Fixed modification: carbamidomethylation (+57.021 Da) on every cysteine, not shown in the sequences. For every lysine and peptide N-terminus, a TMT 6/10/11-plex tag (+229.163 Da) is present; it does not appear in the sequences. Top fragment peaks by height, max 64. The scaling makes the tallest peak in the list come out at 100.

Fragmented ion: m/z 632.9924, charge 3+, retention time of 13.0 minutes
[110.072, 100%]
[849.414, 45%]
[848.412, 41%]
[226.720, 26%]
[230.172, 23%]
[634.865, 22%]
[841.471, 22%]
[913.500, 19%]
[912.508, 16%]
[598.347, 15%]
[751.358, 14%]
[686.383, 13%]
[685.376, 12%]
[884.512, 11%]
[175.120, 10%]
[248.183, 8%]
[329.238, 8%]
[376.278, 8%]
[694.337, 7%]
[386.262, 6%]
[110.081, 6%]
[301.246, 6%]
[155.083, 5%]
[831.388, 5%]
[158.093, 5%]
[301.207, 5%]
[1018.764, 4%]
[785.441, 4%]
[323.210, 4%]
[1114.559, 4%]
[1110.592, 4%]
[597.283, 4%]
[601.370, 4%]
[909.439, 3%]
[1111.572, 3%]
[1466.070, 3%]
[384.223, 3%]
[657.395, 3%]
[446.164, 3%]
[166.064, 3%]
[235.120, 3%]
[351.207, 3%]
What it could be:
1) VGPDSVGAHPGPVCYR 0.90
Mods: only the fixed ones
Molecular formula: C80[13C]4H130N23[15N]O24S
Monoisotopic mass: 1895.9515 Da
Backbone bonds with an ion: 11 of 15
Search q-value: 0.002
Neutral mass: 1895.955 Da
Residues the ladder does not order: P3-D4, V6-G7, V13-Y15
Assigned peaks:
[110.072, 100%] (immonium H)
[849.414, 45%] (unknown)
[848.412, 41%] (y7)
[226.720, 26%] (unknown)
[230.172, 23%] (tag ion)
[634.865, 22%] (unknown)
[841.471, 22%] (b7)
[913.500, 19%] (b8 M+1)
[912.508, 16%] (b8)
[598.347, 15%] (b4)
[751.358, 14%] (y6)
[686.383, 13%] (unknown)
[685.376, 12%] (b5)
[884.512, 11%] (a8)
[175.120, 10%] (y1)
[248.183, 8%] (unknown)
[329.238, 8%] (b1)
[376.278, 8%] (unknown)
[694.337, 7%] (y5)
[386.262, 6%] (b2)
[110.081, 6%] (unknown)
[301.246, 6%] (a1)
[155.083, 5%] (int. GP)
[831.388, 5%] (y7-NH3)
[158.093, 5%] (y1-NH3)
[301.207, 5%] (unknown)
[1018.764, 4%] (unknown)
[785.441, 4%] (unknown)
[323.210, 4%] (unknown)
[1114.559, 4%] (unknown)
[1110.592, 4%] (unknown)
[597.283, 4%] (y4)
[601.370, 4%] (unknown)
[909.439, 3%] (unknown)
[1111.572, 3%] (unknown)
[1466.070, 3%] (unknown)
[384.223, 3%] (unknown)
[657.395, 3%] (unknown)
[446.164, 3%] (unknown)
[166.064, 3%] (unknown)
[235.120, 3%] (int. HP)
[351.207, 3%] (int. PGPV)

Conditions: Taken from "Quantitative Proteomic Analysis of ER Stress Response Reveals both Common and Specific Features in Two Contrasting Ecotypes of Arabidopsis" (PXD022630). Sample species: Arabidopsis thaliana. Enzyme used for proteolysis: trypsin. Fragmentation by HCD; spectra measured on Q Exactive.